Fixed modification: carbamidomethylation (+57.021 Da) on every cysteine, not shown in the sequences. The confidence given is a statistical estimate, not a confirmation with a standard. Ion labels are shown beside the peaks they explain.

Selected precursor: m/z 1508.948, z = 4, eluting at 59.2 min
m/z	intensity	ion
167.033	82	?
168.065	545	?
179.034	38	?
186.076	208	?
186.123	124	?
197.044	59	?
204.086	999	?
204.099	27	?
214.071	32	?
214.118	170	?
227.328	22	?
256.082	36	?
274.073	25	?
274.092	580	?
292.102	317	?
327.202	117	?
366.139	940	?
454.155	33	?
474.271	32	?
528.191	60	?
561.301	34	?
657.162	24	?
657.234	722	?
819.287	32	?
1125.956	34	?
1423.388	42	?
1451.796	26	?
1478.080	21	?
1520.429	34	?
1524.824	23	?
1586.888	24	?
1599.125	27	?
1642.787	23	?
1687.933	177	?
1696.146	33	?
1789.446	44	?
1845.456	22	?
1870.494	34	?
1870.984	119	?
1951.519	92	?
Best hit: no confident match

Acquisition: Experimental condition: material: plasma. Peptides were produced with trypsin as the protease. Fragmentation was done with HCD.